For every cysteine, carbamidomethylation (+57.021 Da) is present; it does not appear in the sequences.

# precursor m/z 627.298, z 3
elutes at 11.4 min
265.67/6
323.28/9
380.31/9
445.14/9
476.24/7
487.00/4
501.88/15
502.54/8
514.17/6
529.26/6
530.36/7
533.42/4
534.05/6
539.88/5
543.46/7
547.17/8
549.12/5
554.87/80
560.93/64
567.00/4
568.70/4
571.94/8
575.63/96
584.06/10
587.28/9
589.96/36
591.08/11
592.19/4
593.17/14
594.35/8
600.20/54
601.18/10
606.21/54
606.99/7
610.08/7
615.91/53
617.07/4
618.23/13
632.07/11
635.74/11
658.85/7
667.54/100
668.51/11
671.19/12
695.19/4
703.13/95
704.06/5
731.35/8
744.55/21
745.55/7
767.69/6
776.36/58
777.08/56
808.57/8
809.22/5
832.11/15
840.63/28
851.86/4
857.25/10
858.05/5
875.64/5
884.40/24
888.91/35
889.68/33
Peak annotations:
530.36,y5
323.28,y6++
380.31,y7++
501.88,y9++
575.63,y10++
632.07,y11++
667.54,y12++
703.13,y13++
776.36,y14++
840.63,y15++
884.40,y16++
589.96,y16+++
476.24,b4
547.17,b5
731.35,b7
529.26,b5-H2O
600.20,b6-H2O
560.93,y15+++ or b10++
618.23,b6 or b11++
601.18,b6-H2O iso1
Top hit: LSQM[Oxidation]AAIM[Oxidation]NENDRAAGR (prob. 0.99)
Share of listed intensity explained: 53%
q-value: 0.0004
Protein match: Aldehyde ferredoxin oxidoreductase family protein (FXB42_01365, A0A5D0WVH4)
Neutral mass: 1878.872 Da
Order not fixed by the main ion series: N9-E10, R13-R17

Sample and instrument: Organisms in this study: Acetobacterium wieringae and Anaerotignum neopropionicum DSM 3847. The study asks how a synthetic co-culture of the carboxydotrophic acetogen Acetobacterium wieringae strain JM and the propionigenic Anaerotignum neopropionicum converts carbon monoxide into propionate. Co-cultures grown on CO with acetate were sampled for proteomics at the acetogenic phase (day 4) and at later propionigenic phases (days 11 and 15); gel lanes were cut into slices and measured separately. Recorded for this sample: strain: Acetobacterium wieringae strain JM + Anaerotignum neopropionicum DSM 3847; material: cell pellet; treatment: carbon monoxide with 20 mM acetate; medium: basal medium with 1 mM formate, 0.1 g/L yeast extract, 20 mM acetate, CO/N2/CO2 (50:30:20) headspace; time: day 4; extract: SDS lysate, in-gel trypsin digest; fraction: gel slice 2. Protease: trypsin. These are CID spectra acquired on LTQ Orbitrap. Low-resolution MS/MS; allow 0.5 m/z on fragment masses.